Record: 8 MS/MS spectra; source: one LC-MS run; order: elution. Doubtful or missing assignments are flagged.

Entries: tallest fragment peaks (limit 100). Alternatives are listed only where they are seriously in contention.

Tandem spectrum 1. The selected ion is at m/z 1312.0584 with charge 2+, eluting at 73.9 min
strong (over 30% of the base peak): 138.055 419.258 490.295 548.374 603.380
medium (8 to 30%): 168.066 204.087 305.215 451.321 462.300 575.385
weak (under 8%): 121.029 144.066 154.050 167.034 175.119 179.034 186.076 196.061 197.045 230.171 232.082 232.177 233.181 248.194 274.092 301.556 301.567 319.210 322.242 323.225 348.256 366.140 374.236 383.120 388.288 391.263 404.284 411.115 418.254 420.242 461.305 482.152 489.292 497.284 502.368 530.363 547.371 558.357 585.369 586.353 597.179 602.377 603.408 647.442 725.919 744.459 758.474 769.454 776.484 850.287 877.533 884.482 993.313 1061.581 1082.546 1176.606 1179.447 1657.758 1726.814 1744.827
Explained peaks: 548.374 [y2], 490.295 [b2], 603.380 [b3], 419.258 [b1], 575.385 [a3], 462.300 [a2], 451.321 [y1], 305.215 [whole tag], 391.263 [a1], 647.442 [y3], 877.533 [y5], 884.482 [b6-98], 530.363 [y2-18], 586.353 [b3-17], 776.484 [y4], 769.454 [b5-98], 585.369 [b3-18], 1061.581 [y7-98], 758.474 [y4-18], 1176.606 [y8-98]
Top candidate: (tmtpro)-NAIPS(ph)DS(ph)EADS(ph)DTEVPK(tmtpro)
Assignment confidence: highly likely, 95%

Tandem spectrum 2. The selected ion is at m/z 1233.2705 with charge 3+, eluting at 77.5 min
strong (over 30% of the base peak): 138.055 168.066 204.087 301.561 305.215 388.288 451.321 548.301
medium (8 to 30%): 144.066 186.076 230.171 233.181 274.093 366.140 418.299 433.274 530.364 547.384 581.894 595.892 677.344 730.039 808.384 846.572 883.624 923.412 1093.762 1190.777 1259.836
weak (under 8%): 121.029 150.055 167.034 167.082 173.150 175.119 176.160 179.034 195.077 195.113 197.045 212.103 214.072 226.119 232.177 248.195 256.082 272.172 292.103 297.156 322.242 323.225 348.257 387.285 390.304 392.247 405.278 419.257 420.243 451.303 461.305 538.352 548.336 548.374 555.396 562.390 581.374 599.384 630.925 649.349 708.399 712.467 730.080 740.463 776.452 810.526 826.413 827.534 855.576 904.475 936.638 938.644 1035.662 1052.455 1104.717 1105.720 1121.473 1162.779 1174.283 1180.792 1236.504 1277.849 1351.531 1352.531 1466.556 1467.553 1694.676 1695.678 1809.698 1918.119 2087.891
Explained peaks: 451.321 [y1], 305.215 [whole tag], 548.301 [b2], 1093.762 [y4], 923.412 [b5], 433.274 [b1], 883.624 [y2], 677.344 [b3], 1259.836 [y6-98], 846.572 [y7-98^2], 808.384 [b4], 547.384 [y4^2], 581.894 [y5-98^2], 1052.455 [b6], 1162.779 [y5-98], 1236.504 [b8-98], 1467.553 [b10-98 isotope], 405.278 [a1], 1809.698 [b13-98], 1352.531 [b9-98 isotope], 1695.678 [b12-98 isotope], 1121.473 [b7-98], 649.349 [a3], 1351.531 [b9-98], 1466.556 [b10-98], 776.452 [internal LDDK(tmtpro)], 1694.676 [b12-98]
Top candidate: (tmtpro)-QDEMDES(ph)DDDLDDK(tmtpro)PS(ph)PIK(tmtpro)K(tmtpro) via the M+1 peak
Assignment confidence: almost certain, 99%

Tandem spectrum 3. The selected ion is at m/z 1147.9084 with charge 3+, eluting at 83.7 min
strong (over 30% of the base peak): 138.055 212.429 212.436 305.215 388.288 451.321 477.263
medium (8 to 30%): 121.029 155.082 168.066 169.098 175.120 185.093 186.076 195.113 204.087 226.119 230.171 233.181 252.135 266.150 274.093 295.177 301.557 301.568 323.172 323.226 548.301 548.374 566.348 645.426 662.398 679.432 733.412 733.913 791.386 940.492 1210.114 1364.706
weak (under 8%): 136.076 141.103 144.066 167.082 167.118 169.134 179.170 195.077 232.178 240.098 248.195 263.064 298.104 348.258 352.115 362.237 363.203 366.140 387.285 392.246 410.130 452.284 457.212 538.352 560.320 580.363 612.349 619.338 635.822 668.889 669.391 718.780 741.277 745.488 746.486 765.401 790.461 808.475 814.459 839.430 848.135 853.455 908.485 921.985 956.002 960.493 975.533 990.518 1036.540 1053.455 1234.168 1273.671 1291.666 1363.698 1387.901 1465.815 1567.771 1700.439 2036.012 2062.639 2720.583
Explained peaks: 451.321 [y1], 305.215 [whole tag], 477.263 [b2], 566.348 [y2], 791.386 [b6], 733.913 [b9^2 isotope], 733.412 [b9^2], 679.432 [y3], 548.301 [b3], 1364.706 [y9 isotope], 612.349 [b7^2], 790.461 [y4-18], 808.475 [y4], 1363.698 [y9], 1465.815 [b9], 669.391 [b8^2 isotope], 619.338 [b4], 668.889 [b8^2], 362.237 [b1]
Top candidate: (tmtpro)-GDAAGDK(tmtpro)LELSEDS(ph)PNSEQELDK(tmtpro) via the M+2 peak
Assignment confidence: more likely than not, 75%
Other contenders: (tmtpro)-GDAAGDK(tmtpro)LELS(ph)EDSPNSEQELDK(tmtpro) via the M+2 peak, less likely, 15%
Too few site-determining ions to place the modification firmly.

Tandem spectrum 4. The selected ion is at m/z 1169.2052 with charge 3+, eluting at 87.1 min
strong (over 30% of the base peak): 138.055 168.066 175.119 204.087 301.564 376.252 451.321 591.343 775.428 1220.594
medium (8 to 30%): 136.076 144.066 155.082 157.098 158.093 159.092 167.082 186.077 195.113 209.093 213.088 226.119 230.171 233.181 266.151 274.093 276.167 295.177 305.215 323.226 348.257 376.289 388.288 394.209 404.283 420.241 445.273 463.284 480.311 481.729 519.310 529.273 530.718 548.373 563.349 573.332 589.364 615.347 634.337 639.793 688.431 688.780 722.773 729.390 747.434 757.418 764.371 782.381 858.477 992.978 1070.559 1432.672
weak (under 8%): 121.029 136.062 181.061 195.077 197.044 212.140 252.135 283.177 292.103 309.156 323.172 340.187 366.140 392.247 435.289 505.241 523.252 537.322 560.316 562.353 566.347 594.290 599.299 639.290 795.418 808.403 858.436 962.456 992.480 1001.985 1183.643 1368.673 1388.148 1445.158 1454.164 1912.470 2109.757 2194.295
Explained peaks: 175.119 [y1], 1220.594 [y10], 276.167 [y2], 305.215 [whole tag], 634.337 [b3], 519.310 [b2], 1432.672 [y12], 404.283 [b1], 729.390 [y6], 158.093 [y1-17], 376.289 [a1], 615.347 [y5], 992.978 [y17-17^2], 858.436 [y7], 992.480 [y17-18^2], 1445.158 [y26-98^2]
Top candidate: (tmtpro)-VDN(deam)S(ph)SLTGESEPQTRSPDFTNENPLETR
Assignment confidence: highly likely, 85%

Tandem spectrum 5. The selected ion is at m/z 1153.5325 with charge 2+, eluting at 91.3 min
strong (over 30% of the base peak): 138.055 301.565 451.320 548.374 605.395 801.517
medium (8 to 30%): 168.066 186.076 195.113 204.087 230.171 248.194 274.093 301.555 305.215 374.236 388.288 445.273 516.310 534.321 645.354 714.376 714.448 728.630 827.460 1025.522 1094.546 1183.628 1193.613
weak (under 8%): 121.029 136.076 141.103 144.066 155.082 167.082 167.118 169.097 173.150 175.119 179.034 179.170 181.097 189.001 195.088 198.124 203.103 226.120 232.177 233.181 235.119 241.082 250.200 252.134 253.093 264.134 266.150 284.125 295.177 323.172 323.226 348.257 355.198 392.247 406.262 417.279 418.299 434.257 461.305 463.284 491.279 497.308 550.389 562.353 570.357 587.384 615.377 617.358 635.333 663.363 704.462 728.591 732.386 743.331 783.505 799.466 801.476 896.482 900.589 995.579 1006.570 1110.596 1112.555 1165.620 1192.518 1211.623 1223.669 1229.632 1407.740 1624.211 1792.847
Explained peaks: 605.395 [y3], 801.517 [y5], 548.374 [y2], 451.320 [y1], 305.215 [whole tag], 445.273 [b2-18], 645.354 [b4-18], 516.310 [b3-18], 534.321 [b3], 392.247 [b1], 463.284 [b2], 704.462 [y4], 663.363 [b4], 732.386 [b5-98], 900.589 [y6], 587.384 [y3-18]
Top candidate: (tmtpro)-SAAES(ph)IS(ph)ES(ph)VPVGPK(tmtpro)
Assignment confidence: about even, 60%
Other contenders: (tmtpro)-S(ph)AAESIS(ph)ES(ph)VPVGPK(tmtpro), less likely, 5%
Too few site-determining ions to place the modification firmly.

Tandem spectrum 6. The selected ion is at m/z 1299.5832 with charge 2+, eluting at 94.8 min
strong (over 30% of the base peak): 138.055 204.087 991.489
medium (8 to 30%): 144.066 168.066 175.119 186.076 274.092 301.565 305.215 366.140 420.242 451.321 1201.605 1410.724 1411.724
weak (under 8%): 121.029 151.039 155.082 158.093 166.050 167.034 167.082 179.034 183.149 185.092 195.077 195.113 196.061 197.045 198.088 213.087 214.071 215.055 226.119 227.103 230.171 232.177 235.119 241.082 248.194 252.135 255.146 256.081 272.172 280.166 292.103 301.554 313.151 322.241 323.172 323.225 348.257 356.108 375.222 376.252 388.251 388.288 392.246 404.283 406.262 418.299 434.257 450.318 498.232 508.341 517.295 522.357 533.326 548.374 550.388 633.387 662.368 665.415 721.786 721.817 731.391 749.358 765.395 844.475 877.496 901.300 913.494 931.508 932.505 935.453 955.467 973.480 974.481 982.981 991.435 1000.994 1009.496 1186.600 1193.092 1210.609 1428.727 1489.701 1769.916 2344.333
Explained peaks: 991.489 [y9], 420.242 [b1], 305.215 [whole tag], 175.119 [y1], 974.481 [y9-18 isotope], 973.480 [y9-18], 765.395 [y7], 731.391 [b4-98], 662.368 [b3], 533.326 [b2], 392.246 [a1], 158.093 [y1-17], 844.475 [b5-98]
Top candidate: (tmtpro)-DLES(ph)LS(ph)PREDPEMSTALSR via the M+1 peak
Assignment confidence: about even, 40%
Other contenders: (tmtpro)-DLESLS(ph)PREDPEMS(ph)TALSR via the M+1 peak, less likely, 10%; (tmtpro)-DLES(ph)LSPREDPEMS(ph)TALSR via the M+1 peak, less likely, 10%; (tmtpro)-DLESLS(ph)PREDPEMSTALS(ph)R via the M+1 peak, less likely, 10%
Too few site-determining ions to place the modification firmly.

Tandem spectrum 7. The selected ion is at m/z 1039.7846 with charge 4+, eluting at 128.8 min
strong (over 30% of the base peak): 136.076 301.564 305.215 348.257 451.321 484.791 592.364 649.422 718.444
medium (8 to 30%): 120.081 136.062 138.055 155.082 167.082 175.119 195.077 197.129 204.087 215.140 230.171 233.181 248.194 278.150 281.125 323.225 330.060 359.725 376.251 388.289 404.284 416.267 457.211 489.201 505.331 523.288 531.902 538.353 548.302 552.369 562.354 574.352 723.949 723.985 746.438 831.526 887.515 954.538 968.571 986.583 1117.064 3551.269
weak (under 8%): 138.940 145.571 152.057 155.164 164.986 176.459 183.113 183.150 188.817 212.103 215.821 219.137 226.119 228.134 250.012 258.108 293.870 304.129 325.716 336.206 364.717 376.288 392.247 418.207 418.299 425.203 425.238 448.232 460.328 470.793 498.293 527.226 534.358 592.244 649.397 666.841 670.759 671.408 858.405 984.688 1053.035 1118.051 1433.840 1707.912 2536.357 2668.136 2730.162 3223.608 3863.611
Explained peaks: 451.321 [y1], 649.422 [y3], 718.444 [y4-98], 592.364 [b3], 136.076 [Y immonium], 305.215 [whole tag], 404.284 [b1], 552.369 [y2], 986.583 [b7], 359.725 [y4-98^2], 416.267 [y5-98^2], 831.526 [y5-98], 574.352 [b3-18], 523.288 [internal PPTVQ], 887.515 [b6], 505.331 [b2], 968.571 [b7-18], 376.288 [a1], 671.408 [b4-18], 534.358 [y2-18]
Top candidate: (tmtpro)-VTSPPTVQSTISSS(ph)PIHQLSSTIGTYATLS(ph)PTK(tmtpro) via the M+1 peak
Assignment confidence: less likely, 15%
Other contenders: (tmtpro)-VTSPPTVQSTISSSPIHQLSSTIGTY(ph)ATLS(ph)PTK(tmtpro) via the M+1 peak, less likely, 15%; (tmtpro)-VTSPPTVQSTISSSPIHQLSSTIGTYAT(ph)LS(ph)PTK(tmtpro) via the M+1 peak, less likely, 10%; (tmtpro)-VTSPPTVQSTISSSPIHQLSSTIGT(ph)YATLS(ph)PTK(tmtpro) via the M+1 peak, less likely, 10%
Too few site-determining ions to place the modification firmly.

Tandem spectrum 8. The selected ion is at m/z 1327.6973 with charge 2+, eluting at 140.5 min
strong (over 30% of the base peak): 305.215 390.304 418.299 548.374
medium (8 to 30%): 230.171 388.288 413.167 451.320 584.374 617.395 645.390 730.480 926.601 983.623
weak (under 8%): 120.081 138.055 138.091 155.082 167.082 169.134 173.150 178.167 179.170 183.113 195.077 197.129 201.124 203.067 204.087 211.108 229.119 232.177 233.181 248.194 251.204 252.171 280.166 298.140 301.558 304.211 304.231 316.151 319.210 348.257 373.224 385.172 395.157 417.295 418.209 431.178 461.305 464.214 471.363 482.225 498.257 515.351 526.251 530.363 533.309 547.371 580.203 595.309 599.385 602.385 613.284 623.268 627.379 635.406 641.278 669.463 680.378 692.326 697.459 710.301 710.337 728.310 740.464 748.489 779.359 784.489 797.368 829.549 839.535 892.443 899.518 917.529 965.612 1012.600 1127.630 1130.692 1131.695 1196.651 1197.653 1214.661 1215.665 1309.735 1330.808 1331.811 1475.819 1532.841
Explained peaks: 418.299 [b1], 548.374 [y2], 390.304 [a1], 305.215 [whole tag], 730.480 [y4-98], 451.320 [y1], 983.623 [y7-98], 926.601 [y6-98], 584.374 [b3-18], 617.395 [y3-98], 1131.695 [y8-98 isotope], 1130.692 [y8-98], 899.518 [b6-98], 697.459 [b4-18], 1127.630 [b8-98], 1215.665 [b9-98 isotope], 183.113 [internal SI-18], 169.134 [internal PV-28], 1214.661 [b9-98], 431.178 [internal DLDS], 1331.811 [y10-98 isotope], 298.140 [internal LDS-18], 530.363 [y2-18], 784.489 [b5-98], 1012.600 [b7-98], 602.385 [b3], 1330.808 [y10-98], 120.081 [F immonium], 829.549 [y5-98], 316.151 [internal LDS], 201.124 [internal SI], 155.082 [internal GP], 515.351 [b2], 580.203 [internal PSIS(ph)D], 203.067 [internal DS], 229.119 [internal DL], 197.129 [internal PV]
Top candidate: (tmtpro)-LPSIS(ph)DLDSIFGPVLS(ph)PK(tmtpro) via the M+1 peak
Assignment confidence: more likely than not, 75%
Other contenders: (tmtpro)-LPS(ph)ISDLDSIFGPVLS(ph)PK(tmtpro) via the M+1 peak, less likely, 25%
Too few site-determining ions to place the modification firmly.

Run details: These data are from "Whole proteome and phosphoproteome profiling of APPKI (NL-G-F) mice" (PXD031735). Taxonomy: Mus musculus. Brains lysed, digested, labeled with 16 TMT tags and pooled; basic pH RP fractionation, 95% phosphopeptide enrichment and 5% whole proteome; nano-LC 2.5 h (proteome) or 4 h (phospho) gradient on Q Exactive HF. Conditions of this sample: material: brain. Digestion: trypsin. Instrument: Q Exactive HF, HCD.